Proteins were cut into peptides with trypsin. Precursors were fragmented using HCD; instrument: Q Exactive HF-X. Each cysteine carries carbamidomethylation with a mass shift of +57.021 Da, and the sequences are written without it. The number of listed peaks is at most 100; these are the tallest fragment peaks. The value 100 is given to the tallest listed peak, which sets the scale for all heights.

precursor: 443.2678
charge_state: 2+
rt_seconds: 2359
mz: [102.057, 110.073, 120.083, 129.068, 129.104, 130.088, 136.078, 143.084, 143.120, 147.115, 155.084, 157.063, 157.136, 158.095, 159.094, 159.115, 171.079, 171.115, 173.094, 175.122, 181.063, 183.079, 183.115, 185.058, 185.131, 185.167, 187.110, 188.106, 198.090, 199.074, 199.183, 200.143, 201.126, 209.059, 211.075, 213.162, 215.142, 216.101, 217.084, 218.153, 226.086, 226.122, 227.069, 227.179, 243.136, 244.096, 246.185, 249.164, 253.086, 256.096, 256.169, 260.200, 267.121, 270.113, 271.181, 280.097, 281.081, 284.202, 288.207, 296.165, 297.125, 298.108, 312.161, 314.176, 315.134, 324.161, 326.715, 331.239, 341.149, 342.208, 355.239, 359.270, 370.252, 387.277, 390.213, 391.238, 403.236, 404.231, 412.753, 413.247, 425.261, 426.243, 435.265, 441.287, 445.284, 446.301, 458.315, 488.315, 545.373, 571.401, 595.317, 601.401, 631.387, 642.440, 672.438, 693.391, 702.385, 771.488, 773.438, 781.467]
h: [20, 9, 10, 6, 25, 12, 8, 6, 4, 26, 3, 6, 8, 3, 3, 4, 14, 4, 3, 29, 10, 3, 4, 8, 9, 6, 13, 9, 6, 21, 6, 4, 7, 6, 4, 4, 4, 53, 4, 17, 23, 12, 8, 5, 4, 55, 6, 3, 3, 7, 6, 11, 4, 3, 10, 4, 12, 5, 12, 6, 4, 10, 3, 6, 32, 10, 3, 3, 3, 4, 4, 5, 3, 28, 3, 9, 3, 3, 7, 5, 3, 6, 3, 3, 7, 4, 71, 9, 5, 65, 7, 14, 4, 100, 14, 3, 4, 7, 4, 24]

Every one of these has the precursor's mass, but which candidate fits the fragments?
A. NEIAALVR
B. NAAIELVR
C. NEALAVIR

C, that is, NEALAVIR. Ion matches (b and y): 6 for A, 3 for B and 9 for C.

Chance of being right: 99%
Peaks accounted for:
imm. E	102.057
internal-AV-CO	143.120
internal-AL-CO	157.136
y1-NH3	158.095
internal-AV	171.115
y1	175.122
internal-AL	185.131
internal-VI-CO	185.167
internal-VI	213.162
a2	216.101
b2-H2O	226.086
b2-NH3	227.069
b2	244.096
internal-ALA	256.169
y2-NH3	271.181
internal-LAV	284.202
y2	288.207
internal-EAL-H2O	296.165
b3-H2O	297.125
b3-NH3	298.108
internal-EAL	314.176
b3	315.134
internal-ALAV	355.239
y3-NH3	370.252
y3	387.277
y4-NH3	441.287
y4	458.315
y5	571.401
y6	642.440
y7	771.488